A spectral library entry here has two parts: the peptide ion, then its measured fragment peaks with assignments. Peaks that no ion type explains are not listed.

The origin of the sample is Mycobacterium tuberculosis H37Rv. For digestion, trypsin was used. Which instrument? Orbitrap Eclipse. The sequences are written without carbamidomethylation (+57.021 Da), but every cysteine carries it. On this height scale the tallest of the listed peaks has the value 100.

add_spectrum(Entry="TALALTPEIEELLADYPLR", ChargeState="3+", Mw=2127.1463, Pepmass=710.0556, peak_list={136.0756: (9, "imm Y"), 145.0976: (17, "a2"), 157.1334: (10, "int AL-CO"), 173.0922: (22, "b2"), 175.1190: (20, "y1"), 185.1282: (12, "int AL"), 197.1284: (8, "int LT-H2O"), 199.1082: (10, "int TP"), 215.1399: (10, "int LT"), 227.1030: (25, "int PE"), 241.0825: (4, "int EE-H2O"), 243.1340: (10, "int EI"), 256.1678: (5, "int ALA"), 259.0927: (6, "int EE"), 268.1659: (6, "b3-H2O"), 286.1767: (31, "b3"), 300.1584: (6, "int LAD"), 312.1925: (4, "int LTP"), 339.2042: (10, "b4-H2O"), 340.1881: (17, "int PEI"), 357.2141: (25, "b4"), 368.2310: (17, "y3-NH3"), 372.1779: (9, "int EIE"), 385.2568: (27, "y3"), 442.3019: (5, "a5"), 452.2831: (5, "b5-H2O"), 469.2310: (15, "int PEIE"), 470.2977: (15, "b5"), 548.3212: (100, "y4"), 553.3362: (14, "b6-H2O"), 571.3475: (13, "b6"), 598.2762: (28, "int PEIEE"), 663.3486: (52, "y5"), 734.3859: (92, "y6"), 779.4333: (5, "b8-H2O"), 797.4454: (7, "b8"), 847.4694: (63, "y7"), 910.5241: (7, "b9"), 960.5555: (14, "y8"), 1089.5897: (12, "y9"), 1090.5989: (15, "y9 isotope"), 1168.6068: (10, "b11"), 1169.6105: (12, "b11 isotope"), 1218.6377: (11, "y10"), 1331.7231: (6, "y11")})
Confidence: confident, 99%

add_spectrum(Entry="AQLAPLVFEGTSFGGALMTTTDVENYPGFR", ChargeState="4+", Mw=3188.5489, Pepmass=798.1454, peak_list={120.0809: (66, "imm F"), 136.0759: (20, "imm Y"), 155.0813: (10, "int PG"), 157.1334: (14, "int LA-CO"), 175.1192: (21, "y1"), 183.0765: (33, "b2-NH3"), 183.1495: (16, "int PL-CO"), 185.1290: (11, "int LA"), 200.1032: (70, "b2"), 201.1240: (11, "int VE-CO"), 211.1443: (22, "int PL"), 229.1187: (7, "int VE"), 238.6357: (8, "y4++"), 242.1499: (13, "int QL"), 244.0937: (7, "int EN"), 249.1235: (9, "int FE-CO"), 277.1196: (15, "int FE"), 282.1830: (9, "int LAP"), 296.1629: (7, "b3-NH3"), 299.1730: (9, "int GGAL"), 310.2137: (22, "int PLV"), 313.1883: (65, "b3"), 334.1416: (10, "int FEG"), 379.2089: (11, "y3"), 381.2529: (9, "int APLV"), 384.2256: (29, "b4"), 459.2361: (23, "y4-NH3"), 476.2634: (100, "y4"), 586.3275: (13, "int PLVFE"), 594.3634: (14, "b6"), 639.3273: (35, "y5"), 693.4317: (27, "b7"), 736.3487: (7, "y6-NH3"), 753.3705: (50, "y6"), 865.3924: (6, "y7-NH3"), 882.4140: (83, "y7"), 981.4801: (35, "y8"), 1096.5083: (40, "y9"), 1197.5569: (35, "y10"), 1298.6049: (37, "y11"), 1399.6547: (29, "y12")})
Confidence: confident, 99%

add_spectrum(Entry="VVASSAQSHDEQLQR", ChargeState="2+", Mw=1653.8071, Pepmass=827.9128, peak_list={171.1491: (57, "a2"), 175.1196: (50, "y1"), 199.1439: (48, "b2"), 270.1817: (28, "b3"), 303.1824: (23, "y2"), 339.2074: (18, "b4-H2O"), 562.2609: (24, "y9-NH3++"), 649.8061: (46, "y11++"), 673.3649: (45, "y5"), 693.3260: (33, "y12++"), 728.8412: (67, "y13++"), 729.3433: (78, "y13++ isotope"), 788.3893: (39, "y6"), 819.4053: (48, "parent-NH3++"), 925.4436: (32, "y7"), 1012.4835: (100, "y8"), 1140.5347: (59, "y9"), 1211.5652: (29, "y10"), 1298.6067: (29, "y11"), 1299.6096: (45, "y11 isotope"), 1385.6289: (27, "y12")})
Confidence: confident, 99%

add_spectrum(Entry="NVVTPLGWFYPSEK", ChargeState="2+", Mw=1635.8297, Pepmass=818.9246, peak_list={120.0802: (62, "imm F"), 129.1017: (22, "y1-H2O"), 136.0752: (43, "imm Y"), 147.1125: (20, "y1"), 159.0904: (21, "imm W"), 186.1226: (100, "a2"), 214.1176: (60, "b2"), 313.1858: (51, "b3"), 460.2381: (60, "y4"), 1013.4664: (28, "y8"), 1223.6008: (37, "y10")})
Confidence: confident, 99%

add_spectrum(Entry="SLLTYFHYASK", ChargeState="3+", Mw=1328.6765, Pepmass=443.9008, peak_list={110.0711: (27, "imm H"), 120.0808: (28, "imm F"), 129.1022: (24, "y1-H2O"), 130.0862: (12, "y1-NH3"), 136.0756: (28, "imm Y"), 147.1128: (14, "y1"), 173.1284: (100, "a2"), 201.1237: (16, "b2"), 216.1350: (6, "y2-H2O"), 234.1444: (7, "y2"), 305.1815: (5, "y3"), 448.1978: (17, "int YFH"), 458.2208: (8, "y7++"), 468.2472: (19, "y4"), 605.3055: (21, "y5"), 752.3734: (23, "y6"), 915.4267: (7, "y7"), 916.4342: (7, "y7 isotope"), 1016.4832: (7, "y8")})
Confidence: confident, 99%